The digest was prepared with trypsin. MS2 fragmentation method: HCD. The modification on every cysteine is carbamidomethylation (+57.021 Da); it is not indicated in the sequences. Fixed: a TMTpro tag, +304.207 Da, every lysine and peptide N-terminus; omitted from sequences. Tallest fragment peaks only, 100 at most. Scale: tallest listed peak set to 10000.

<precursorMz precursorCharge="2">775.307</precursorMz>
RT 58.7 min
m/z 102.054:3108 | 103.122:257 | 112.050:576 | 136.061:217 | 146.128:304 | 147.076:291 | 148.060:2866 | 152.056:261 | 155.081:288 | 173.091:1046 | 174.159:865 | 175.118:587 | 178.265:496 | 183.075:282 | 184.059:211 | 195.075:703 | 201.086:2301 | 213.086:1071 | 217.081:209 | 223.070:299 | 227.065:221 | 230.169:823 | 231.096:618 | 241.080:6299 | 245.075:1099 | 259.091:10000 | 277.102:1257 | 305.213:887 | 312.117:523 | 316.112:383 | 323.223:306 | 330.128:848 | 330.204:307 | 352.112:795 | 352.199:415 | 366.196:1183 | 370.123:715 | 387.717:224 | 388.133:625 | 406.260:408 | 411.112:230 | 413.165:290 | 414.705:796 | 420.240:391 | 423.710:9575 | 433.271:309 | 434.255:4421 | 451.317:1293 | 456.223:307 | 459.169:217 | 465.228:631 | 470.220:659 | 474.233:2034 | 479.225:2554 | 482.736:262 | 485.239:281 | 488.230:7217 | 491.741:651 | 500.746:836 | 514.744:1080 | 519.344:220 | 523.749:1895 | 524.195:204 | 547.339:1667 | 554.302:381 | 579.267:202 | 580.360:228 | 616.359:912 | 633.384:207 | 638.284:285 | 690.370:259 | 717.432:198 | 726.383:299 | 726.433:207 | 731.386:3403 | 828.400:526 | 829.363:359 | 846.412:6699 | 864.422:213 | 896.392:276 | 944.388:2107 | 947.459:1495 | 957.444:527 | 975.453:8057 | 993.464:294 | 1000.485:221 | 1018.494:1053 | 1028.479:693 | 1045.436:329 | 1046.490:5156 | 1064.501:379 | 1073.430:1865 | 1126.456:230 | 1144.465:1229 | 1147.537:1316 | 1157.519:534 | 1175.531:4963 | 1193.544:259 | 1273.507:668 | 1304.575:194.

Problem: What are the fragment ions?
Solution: y2-H2O (259.091) | b6-H3PO4 (975.453) | b5-H3PO4 (846.412) | b7-H3PO4 (1046.490) | b8-H3PO4 (1175.531) | b1 (434.255) | b4-H3PO4 (731.386) | immonium E (102.054) | y1 (148.060) | int EA (201.086) | b5 (944.388) | b6 (1073.430) | b2 (547.339) | y2 (277.102) | b7 (1144.465) | int DE (245.075) | int EA-CO (173.091) | b3-H3PO4 (616.359) | whole tag (305.213) | int EAE (330.128) | b8 (1273.507) | y3-H2O (388.133) | int EAE-H2O (312.117) | a1 (406.260) | int DEA (316.112) | b4 (829.363) | a6 (1045.436) | int EA-H2O (183.075) | b7-H2O (1126.456) | int DE-H2O (227.065) | a2 (519.344) | y4-H2O (459.169) | int DE-CO (217.081) | b9-H3PO4 (1304.575)

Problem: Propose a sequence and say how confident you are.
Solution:
- EIS[Phospho]DDEAEEE: 99%

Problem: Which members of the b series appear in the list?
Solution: b1, b2, b4, b5, b6, b7 and b8.

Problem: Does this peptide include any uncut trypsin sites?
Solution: None.

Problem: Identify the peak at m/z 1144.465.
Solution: That's b7 at m/z 1144.465, in other words the first 7 residues (EISDDEA), charge 1+.